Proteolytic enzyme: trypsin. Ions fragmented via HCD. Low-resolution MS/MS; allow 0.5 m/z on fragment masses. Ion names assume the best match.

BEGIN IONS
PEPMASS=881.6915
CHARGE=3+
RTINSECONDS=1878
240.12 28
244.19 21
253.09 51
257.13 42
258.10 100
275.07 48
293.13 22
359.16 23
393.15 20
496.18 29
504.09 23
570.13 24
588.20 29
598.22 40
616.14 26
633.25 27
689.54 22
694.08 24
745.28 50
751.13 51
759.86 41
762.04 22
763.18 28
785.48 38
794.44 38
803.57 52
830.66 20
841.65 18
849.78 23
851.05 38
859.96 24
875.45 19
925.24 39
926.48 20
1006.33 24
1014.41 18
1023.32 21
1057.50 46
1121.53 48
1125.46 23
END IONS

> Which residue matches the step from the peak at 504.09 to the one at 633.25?
Gap: 129.16 | Match: glutamate (E) | Residue mass: 129.04

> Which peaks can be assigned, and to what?
b4 2+ 240.12
y2-H2O 257.13
y2-NH3 258.10
y2 275.07
y4 504.09
a5 588.20
b5 616.14
y5 633.25
y11 2+ 689.54
b12 2+ 759.86
b6 763.18
b13-H2O 2+ 794.44
b13 2+ 803.57
b14 2+ 859.96
y14 2+ 875.45
y7 925.24
b16 2+ or b8-NH3 1006.33
y16 2+ 1014.41
b8 1023.32
y9 1125.46

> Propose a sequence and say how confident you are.
EAYDHFMENEHDSIYEENDQK
Confidence: 99%

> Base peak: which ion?
The ion observed at m/z 258.10 is y2-NH3. It represents the last 2 residues (QK), charge 1+ after loss of ammonia.

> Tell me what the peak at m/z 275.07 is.
Assignment for m/z 275.07: y2, i.e. the last 2 residues (QK), charge 1+.